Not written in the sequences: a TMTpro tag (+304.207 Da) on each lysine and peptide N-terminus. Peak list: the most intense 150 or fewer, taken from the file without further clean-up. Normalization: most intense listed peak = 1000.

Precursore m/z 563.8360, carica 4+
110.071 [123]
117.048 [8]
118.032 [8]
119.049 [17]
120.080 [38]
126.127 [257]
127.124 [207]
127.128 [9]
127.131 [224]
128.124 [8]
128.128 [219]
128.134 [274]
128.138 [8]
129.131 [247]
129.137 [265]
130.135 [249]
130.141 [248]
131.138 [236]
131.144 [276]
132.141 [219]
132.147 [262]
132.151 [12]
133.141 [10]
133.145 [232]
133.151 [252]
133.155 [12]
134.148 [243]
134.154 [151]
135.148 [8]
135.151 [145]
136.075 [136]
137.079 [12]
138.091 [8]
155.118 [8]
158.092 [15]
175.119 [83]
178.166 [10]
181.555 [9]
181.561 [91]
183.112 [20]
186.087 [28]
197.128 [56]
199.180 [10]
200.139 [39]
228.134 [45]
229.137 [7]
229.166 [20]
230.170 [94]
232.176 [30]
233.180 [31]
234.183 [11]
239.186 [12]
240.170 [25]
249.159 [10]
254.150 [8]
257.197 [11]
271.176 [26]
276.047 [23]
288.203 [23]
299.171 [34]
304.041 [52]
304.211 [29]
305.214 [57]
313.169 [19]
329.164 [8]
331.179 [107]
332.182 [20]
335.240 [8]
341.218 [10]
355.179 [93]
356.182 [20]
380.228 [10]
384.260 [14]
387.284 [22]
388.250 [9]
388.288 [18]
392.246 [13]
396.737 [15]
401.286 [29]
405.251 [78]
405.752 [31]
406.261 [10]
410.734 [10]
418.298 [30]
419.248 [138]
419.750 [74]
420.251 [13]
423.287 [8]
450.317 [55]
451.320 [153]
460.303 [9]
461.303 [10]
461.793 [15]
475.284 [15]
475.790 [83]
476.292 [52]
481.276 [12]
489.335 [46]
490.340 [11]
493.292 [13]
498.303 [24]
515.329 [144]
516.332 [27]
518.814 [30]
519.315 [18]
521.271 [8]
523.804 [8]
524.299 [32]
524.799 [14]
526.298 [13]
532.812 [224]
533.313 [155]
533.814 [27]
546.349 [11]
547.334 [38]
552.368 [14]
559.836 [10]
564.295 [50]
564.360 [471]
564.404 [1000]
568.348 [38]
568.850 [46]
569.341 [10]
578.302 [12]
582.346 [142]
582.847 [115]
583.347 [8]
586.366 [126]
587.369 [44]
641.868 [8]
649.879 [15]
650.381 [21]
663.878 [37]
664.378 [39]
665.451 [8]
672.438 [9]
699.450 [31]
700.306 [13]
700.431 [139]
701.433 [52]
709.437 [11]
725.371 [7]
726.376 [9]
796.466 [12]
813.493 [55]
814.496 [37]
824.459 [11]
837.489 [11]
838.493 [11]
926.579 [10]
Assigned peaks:
175.119 → y1
288.203 → y2
401.286 → y3
515.329 → y4
586.366 → y5
699.450 → y6
813.493 → y7
926.579 → y8
418.298 → b1
489.335 → b2
700.431 → b4
837.489 → b5
419.248 → b5^2
475.790 → b6^2
532.812 → b7^2
582.346 → b8^2
663.878 → b9^2
158.092 → y1-NH3
271.176 → y2-NH3
384.260 → y3-NH3
498.303 → y4-NH3
569.341 → y5-NH3
796.466 → y7-NH3
410.734 → b5-NH3^2
523.804 → b7-H2O^2
524.299 → b7-NH3^2
672.438 → a4
186.087 → internal AN
200.139 → internal LN-CO
228.134 → internal LN
299.171 → internal NLA
341.218 → internal INL
110.071 → Imm-H
136.075 → Imm-Y
305.214 → whole tag
126.127 → tag reporter
127.124 → tag reporter
127.128 → tag reporter
127.131 → tag reporter
128.124 → tag reporter
128.128 → tag reporter
128.134 → tag reporter
128.138 → tag reporter
129.131 → tag reporter
129.137 → tag reporter
130.135 → tag reporter
130.141 → tag reporter
131.138 → tag reporter
131.144 → tag reporter
132.141 → tag reporter
132.147 → tag reporter
132.151 → tag reporter
133.141 → tag reporter
133.145 → tag reporter
133.151 → tag reporter
133.155 → tag reporter
134.148 → tag reporter
134.154 → tag reporter
135.148 → tag reporter
135.151 → tag reporter
137.079 → Imm-Y M+1
229.137 → internal LN M+1
419.750 → b5^2 M+1
420.251 → b5^2 M+2
476.292 → b6^2 M+1
490.340 → b2 M+1
516.332 → y4 M+1
524.799 → b7-NH3^2 M+1
533.313 → b7^2 M+1
533.814 → b7^2 M+2
582.847 → b8^2 M+1
583.347 → b8^2 M+2
587.369 → y5 M+1
664.378 → b9^2 M+1
701.433 → b4 M+1
814.496 → y7 M+1
838.493 → b5 M+1
Shortlist:
1. IAPNHLNVYINLANLIR [0.99]
Modified residues: only the fixed ones
Calculated mass: 2251.3126 Da
Precursor mass error: +1.0 ppm
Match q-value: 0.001
Taxon: Homo sapiens
Stretches of unproven order: P3-N4

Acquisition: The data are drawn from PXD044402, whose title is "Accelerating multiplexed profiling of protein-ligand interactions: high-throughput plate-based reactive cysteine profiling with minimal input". Source organism: Homo sapiens. Recorded for this sample: strain: HEK293T; material: cell lysate; extract: DBIA-labelled cysteine peptides, streptavidin enrichment. Enzymatic digestion was performed using trypsin. Acquisition: HCD on Orbitrap Eclipse.